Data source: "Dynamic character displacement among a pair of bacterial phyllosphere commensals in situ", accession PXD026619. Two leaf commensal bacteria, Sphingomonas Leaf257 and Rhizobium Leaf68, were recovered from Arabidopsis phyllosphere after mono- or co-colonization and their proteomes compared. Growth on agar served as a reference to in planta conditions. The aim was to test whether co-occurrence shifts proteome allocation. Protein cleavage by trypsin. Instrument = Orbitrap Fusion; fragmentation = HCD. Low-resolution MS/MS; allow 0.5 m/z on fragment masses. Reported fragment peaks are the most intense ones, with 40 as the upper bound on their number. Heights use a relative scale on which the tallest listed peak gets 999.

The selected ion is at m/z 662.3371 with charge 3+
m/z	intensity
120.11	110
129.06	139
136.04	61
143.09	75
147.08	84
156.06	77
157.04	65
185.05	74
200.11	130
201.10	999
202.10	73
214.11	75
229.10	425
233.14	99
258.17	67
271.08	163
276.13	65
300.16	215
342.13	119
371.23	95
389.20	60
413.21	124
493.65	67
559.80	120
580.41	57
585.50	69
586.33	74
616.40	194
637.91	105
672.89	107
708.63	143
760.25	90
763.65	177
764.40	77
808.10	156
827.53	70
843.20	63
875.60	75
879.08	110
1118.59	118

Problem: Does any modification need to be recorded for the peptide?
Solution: None.

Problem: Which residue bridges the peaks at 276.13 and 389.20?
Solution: The residue matching the gap of 113.07 is leucine or isoleucine (L/I), residue mass 113.08.

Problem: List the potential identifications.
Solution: DIAAAQAILDQDHYALEK
ID confidence: very high

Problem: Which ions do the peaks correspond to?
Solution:
ion	m/z
y1-18	129.06
Y immonium	136.04
y1	147.08
a2	201.10
b2	229.10
y2-18	258.17
y2	276.13
b3	300.16
b4	371.23
y3	389.20
y9(2+)	559.80
y16(3+)	586.33
y10(2+)	616.40
y11(2+) or b13-18(2+)	672.89
y12(2+)	708.63
b14(2+) or y13-18(2+)	763.65
y14(2+)	808.10
y7	875.60
y16(2+)	879.08
y9	1118.59

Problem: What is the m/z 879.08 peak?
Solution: The m/z 879.08 peak is y16(2+), meaning the last 16 residues (AAAQAILDQDHYALEK), charge 2+.

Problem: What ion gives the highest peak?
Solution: It is a2 at m/z 201.10: the first 2 residues (DI), charge 1+, minus CO.